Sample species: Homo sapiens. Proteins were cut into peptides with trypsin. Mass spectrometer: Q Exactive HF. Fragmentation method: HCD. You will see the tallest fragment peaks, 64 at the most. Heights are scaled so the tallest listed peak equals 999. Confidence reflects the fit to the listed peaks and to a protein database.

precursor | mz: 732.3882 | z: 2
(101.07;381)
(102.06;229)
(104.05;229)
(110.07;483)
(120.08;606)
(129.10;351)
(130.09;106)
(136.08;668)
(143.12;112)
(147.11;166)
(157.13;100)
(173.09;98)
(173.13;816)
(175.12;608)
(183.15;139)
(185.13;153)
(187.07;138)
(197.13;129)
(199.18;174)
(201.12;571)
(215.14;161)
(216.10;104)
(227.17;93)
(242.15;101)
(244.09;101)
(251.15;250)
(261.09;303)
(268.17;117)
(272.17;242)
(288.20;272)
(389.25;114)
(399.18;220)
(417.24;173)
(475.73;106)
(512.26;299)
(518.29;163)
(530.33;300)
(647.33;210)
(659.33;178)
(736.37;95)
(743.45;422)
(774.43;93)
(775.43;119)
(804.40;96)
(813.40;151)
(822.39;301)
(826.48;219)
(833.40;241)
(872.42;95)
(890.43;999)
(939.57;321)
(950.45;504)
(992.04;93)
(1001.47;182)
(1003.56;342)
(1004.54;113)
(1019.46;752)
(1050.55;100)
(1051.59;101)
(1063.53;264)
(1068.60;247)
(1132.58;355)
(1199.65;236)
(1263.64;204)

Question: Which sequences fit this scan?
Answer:
1. SIMELM(ox)NVLELR: 99%

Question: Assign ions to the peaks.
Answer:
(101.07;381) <n/a>
(102.06;229) <imm(E)>
(104.05;229) <imm(M)>
(110.07;483) <n/a>
(120.08;606) <n/a>
(129.10;351) <n/a>
(130.09;106) <n/a>
(136.08;668) <n/a>
(143.12;112) <n/a>
(147.11;166) <n/a>
(157.13;100) <n/a>
(173.09;98) <n/a>
(173.13;816) <a2>
(175.12;608) <y1>
(183.15;139) <n/a>
(185.13;153) <n/a>
(187.07;138) <n/a>
(197.13;129) <n/a>
(199.18;174) <n/a>
(201.12;571) <b2>
(215.14;161) <n/a>
(216.10;104) <n/a>
(227.17;93) <n/a>
(242.15;101) <n/a>
(244.09;101) <n/a>
(251.15;250) <n/a>
(261.09;303) <n/a>
(268.17;117) <n/a>
(272.17;242) <n/a>
(288.20;272) <y2>
(389.25;114) <n/a>
(399.18;220) <n/a>
(417.24;173) <y3>
(475.73;106) <n/a>
(512.26;299) <n/a>
(518.29;163) <n/a>
(530.33;300) <y4>
(647.33;210) <n/a>
(659.33;178) <n/a>
(736.37;95) <n/a>
(743.45;422) <y6>
(774.43;93) <n/a>
(775.43;119) <n/a>
(804.40;96) <n/a>
(813.40;151) <n/a>
(822.39;301) <n/a>
(826.48;219) <y7-CH4SO>
(833.40;241) <n/a>
(872.42;95) <n/a>
(890.43;999) <n/a>
(939.57;321) <y8-CH4SO>
(950.45;504) <n/a>
(992.04;93) <n/a>
(1001.47;182) <n/a>
(1003.56;342) <y8>
(1004.54;113) <n/a>
(1019.46;752) <n/a>
(1050.55;100) <n/a>
(1051.59;101) <n/a>
(1063.53;264) <n/a>
(1068.60;247) <y9-CH4SO>
(1132.58;355) <n/a>
(1199.65;236) <y10-CH4SO>
(1263.64;204) <y10>

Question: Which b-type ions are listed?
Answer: b2.

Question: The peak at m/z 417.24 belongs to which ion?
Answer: For m/z 417.24, the assignment is y3: the last 3 residues (ELR), charge 1+.